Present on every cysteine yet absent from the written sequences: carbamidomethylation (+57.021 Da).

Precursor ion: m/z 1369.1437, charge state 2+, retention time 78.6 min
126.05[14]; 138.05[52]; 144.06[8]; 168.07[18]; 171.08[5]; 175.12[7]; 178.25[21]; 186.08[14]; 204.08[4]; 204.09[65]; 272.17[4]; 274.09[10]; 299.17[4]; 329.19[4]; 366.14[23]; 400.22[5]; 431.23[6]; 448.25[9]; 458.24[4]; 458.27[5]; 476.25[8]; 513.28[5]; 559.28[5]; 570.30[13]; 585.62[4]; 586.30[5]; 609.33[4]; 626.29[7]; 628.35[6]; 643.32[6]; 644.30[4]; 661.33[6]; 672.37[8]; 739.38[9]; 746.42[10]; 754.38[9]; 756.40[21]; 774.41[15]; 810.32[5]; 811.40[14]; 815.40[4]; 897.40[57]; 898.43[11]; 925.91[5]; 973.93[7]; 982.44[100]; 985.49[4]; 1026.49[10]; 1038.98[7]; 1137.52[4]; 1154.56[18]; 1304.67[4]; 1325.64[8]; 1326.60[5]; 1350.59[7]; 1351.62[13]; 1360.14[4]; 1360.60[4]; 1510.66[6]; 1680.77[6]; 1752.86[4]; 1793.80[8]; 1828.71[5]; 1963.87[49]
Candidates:
1) GFTGLQGLP[+15.9949]GP[+15.9949]P[+15.9949]GPSGDQGASGP[+15.9949]AGPSGPR, 0.70
Observed mass: 2736.273 Da
Matched peaks: int. P[+15.9949]G = 171.08; y1 = 175.12; y2 = 272.17; int. GLQ = 299.17; y3 = 329.19; int. TGLQ = 400.22; a5 = 448.25; b5-H2O = 458.24; b5 = 476.25; y5 = 513.28; y6 = 570.30; b6-H2O = 586.30; b7-H2O = 643.32; b7-NH3 = 644.30; b7 = 661.33; a8 = 746.42; y8 = 754.38; b8-H2O = 756.40; b8 = 774.41; y9 = 811.40; y20 2+ = 897.40; y10 = 898.43; y21 2+ = 925.91; y22-NH3 2+ = 973.93; y22 2+ = 982.44; y12 = 1026.49; y23 2+ = 1038.98; y13-NH3 = 1137.52; y13 = 1154.56; y15 = 1326.60; p-H2O 2+ = 1360.14; y19 = 1680.77; y20 = 1793.80; y22 = 1963.87

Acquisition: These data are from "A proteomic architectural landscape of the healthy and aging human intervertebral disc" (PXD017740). In terms of species, the sample is from Homo sapiens. Pulverised disc tissue extracted with 4M GuHCl, ethanol precipitated, reduced/alkylated, trypsin/LysC digested, high-pH reversed-phase fractionated into 4 fractions; nanoLC C18 50 cm, Orbitrap Fusion Lumos, positive DDA, HCD, label-free MaxQuant LFQ. Sample details: material: intervertebral disc; extract: 4M guanidine hydrochloride extract, tryptic peptides; fraction: high pH reversed-phase fraction 2. The peptides result from digestion with trypsin. Which instrument and fragmentation? Orbitrap Fusion Lumos and HCD.